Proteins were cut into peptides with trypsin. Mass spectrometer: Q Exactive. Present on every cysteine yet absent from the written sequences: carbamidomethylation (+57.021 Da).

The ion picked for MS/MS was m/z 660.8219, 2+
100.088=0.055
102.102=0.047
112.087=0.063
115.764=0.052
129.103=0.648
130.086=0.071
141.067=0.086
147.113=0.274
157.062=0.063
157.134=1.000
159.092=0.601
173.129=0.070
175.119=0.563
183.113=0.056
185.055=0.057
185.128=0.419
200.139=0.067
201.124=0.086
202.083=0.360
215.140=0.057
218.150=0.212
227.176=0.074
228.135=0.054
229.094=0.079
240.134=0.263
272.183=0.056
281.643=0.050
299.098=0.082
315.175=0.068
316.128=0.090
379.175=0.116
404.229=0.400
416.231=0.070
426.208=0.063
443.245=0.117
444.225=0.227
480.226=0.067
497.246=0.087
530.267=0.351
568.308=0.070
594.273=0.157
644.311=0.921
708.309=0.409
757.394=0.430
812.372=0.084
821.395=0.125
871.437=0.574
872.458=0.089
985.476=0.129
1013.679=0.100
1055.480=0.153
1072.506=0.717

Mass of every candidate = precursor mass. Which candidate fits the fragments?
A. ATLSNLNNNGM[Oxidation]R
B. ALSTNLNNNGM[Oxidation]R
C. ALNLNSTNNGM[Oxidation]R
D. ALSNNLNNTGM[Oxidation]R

Selected: D, ALSNNLNNTGM[Oxidation]R. The counts of b and y ions that match are 2 for A, 3 for B, 4 for C and 6 for D.

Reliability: high, 99%
Assignments:
175.119 → y1
379.175 → y3
480.226 → y4
708.309 → y6
821.395 → y7
185.128 → b2
315.175 → y3-CH4SO
530.267 → y5-CH4SO
644.311 → y6-CH4SO
757.394 → y7-CH4SO
871.437 → y8-CH4SO
985.476 → y9-CH4SO
1072.506 → y10-CH4SO
157.134 → a2
316.128 → SNN internal
112.087 → immonium R-NH3